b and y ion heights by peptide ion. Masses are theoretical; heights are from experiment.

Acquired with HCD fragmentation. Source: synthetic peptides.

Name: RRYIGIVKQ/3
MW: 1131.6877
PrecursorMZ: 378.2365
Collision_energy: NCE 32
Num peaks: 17
147.076 809 y1
157.108 50 b2^2
238.640 30 b3^2
272.676 60 y5^2
275.171 90 y2
295.182 20 b4^2
313.210 20 b2
323.693 380 b5^2
374.240 30 y3
380.235 839 b6^2
429.769 579 b7^2
476.273 10 b3
493.817 999 b8^2
544.345 40 y5
646.378 90 b5
759.462 230 b6
858.531 50 b7

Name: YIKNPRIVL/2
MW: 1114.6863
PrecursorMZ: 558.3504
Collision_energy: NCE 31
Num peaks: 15
132.102 40 y1
231.170 20 y2
277.155 90 b2
386.727 40 b6^2
420.277 430 y7^2
443.269 20 b7^2
476.819 100 y8^2
492.803 80 b8^2
500.355 20 y4
519.293 120 b4
597.408 599 y5
711.451 659 y6
839.546 999 y7
885.531 20 b7
952.630 80 y8

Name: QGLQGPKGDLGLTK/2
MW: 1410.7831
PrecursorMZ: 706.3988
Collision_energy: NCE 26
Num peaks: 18
147.113 312 y1
186.087 125 b2
248.160 812 y2
299.171 437 b3
427.230 187 b4
531.350 999 y5
557.317 187 y11^2
613.859 312 y12^2
633.346 62 b13^2
642.370 312 y13^2
703.398 250 y7
881.448 562 b9
928.546 312 y9
985.568 812 y10
1051.553 62 b11
1113.626 187 y11
1164.637 375 b12
1265.685 187 b13

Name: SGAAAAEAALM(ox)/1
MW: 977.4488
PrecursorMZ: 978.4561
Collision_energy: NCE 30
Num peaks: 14
166.053 420 y1
216.098 140 b3
279.137 579 y2
287.135 290 b4
350.174 140 y3
358.172 709 b5
421.212 180 y4
429.209 649 b6
550.254 120 y5
558.252 719 b7
621.291 70 y6
629.289 999 b8
700.326 589 b9
813.410 100 b10

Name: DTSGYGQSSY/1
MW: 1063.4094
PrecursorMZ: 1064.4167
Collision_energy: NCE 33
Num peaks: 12
182.081 488 y1
217.082 430 b2
269.113 604 y2
304.114 163 b3
356.145 523 y3
361.135 639 b4
484.204 139 y4
524.199 999 b5
541.225 314 y5
581.220 290 b6
709.279 453 b7
796.311 256 b8

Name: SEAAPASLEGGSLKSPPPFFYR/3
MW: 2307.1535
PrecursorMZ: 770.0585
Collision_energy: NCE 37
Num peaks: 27
175.119 70 y1
217.082 999 b2
243.129 10 y3^2
288.119 749 b3
338.182 30 y2
359.156 50 b4
365.190 20 y5^2
413.716 50 y6^2
462.242 50 y7^2
485.251 30 y3
632.319 20 y4
726.885 20 y13^2
729.372 90 y5
791.407 20 y14^2
826.425 140 y6
847.949 10 y15^2
891.465 40 y16^2
923.477 490 y7
926.983 30 y17^2
975.510 90 y18^2
1010.509 300 y8
1138.604 110 y9
1251.688 40 y10
1338.720 30 y11
1395.742 30 y12
1452.763 110 y13
1581.806 60 y14

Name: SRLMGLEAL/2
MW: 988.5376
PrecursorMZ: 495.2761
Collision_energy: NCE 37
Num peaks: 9
132.102 729 y1
203.139 290 y2
244.140 80 b2
357.224 30 b3
488.265 80 b4
545.286 360 b5
658.370 450 b6
787.413 999 b7
858.450 130 b8